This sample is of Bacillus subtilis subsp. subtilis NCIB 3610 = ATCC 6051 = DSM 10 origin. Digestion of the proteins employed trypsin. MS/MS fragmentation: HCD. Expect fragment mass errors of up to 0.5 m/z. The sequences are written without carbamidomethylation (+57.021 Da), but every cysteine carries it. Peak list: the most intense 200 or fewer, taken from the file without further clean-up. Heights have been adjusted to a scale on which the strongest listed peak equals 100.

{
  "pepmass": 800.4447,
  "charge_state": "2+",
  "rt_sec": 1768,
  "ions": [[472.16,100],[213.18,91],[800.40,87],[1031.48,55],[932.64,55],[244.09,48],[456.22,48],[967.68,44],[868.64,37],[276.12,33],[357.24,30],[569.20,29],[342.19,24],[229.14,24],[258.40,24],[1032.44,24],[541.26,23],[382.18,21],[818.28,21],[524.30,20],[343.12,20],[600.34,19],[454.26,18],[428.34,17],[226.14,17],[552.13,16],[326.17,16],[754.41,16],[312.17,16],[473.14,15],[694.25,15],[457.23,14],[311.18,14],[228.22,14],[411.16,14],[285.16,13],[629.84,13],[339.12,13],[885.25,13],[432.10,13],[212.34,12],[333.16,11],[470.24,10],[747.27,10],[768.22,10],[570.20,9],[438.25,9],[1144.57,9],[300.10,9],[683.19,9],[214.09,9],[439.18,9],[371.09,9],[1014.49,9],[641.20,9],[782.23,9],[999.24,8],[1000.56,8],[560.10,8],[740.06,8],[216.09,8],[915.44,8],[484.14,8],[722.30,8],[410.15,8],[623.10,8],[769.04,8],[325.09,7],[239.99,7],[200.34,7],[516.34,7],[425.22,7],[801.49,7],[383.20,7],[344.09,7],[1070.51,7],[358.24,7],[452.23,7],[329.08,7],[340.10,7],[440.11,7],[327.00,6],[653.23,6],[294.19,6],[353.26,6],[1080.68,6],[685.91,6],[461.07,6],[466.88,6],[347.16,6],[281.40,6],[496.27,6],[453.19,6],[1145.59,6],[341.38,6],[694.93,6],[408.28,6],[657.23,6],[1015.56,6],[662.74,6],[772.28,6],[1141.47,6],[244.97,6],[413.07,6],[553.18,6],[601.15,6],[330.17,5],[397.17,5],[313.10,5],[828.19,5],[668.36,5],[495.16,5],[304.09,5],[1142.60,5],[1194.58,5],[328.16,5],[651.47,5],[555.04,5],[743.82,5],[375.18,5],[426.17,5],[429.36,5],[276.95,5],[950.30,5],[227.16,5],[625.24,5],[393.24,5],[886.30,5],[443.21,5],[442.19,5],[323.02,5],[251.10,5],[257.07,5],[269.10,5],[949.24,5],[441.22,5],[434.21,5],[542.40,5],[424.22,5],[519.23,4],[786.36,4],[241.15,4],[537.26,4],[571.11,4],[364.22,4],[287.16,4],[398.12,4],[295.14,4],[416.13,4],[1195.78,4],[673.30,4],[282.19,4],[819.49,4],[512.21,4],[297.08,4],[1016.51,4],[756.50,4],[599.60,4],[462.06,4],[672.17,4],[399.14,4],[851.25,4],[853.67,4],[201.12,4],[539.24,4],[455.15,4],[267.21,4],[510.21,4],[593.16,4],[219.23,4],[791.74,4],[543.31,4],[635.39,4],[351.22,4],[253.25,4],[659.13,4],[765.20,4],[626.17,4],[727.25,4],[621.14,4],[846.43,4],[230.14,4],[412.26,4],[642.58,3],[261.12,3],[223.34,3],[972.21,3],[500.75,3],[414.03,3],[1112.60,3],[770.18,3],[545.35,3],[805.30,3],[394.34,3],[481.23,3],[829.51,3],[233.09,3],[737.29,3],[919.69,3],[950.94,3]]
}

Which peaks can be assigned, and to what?
b2 = 213.18 | y2 = 276.12 | b3 = 342.19 | y3 = 375.18 | b4-H2O = 438.25 | y4-H2O = 454.26 | b4 = 456.22 | b4 iso1 = 457.23 | y4 = 472.16 | y4 iso1 = 473.14 | a5 = 541.26 | b5 = 569.20 | b5 iso1 = 570.20 | y5 = 600.34 | y5 iso1 = 601.15 | y11++ = 629.84 | b6 = 668.36 | y6 = 747.27 | a7 = 754.41 | y7 = 818.28 | y8 = 932.64 | b9 = 1000.56 | y9-NH3 = 1014.49 | y9-NH3 iso1 = 1015.56 | y9 = 1031.48 | y9 iso1 = 1032.44 | y10 = 1144.57 | y10 iso1 = 1145.59

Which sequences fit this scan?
{"LVENIVNAM(ox)KPVEK": "99%"}

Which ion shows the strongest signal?
The ion y4 accounts for m/z 472.16: the last 4 residues (PVEK), charge 1+.

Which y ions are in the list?
y2, y3, y4, y5, y6, y7, y8, y9, y10 and y11.

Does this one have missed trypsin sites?
It has none.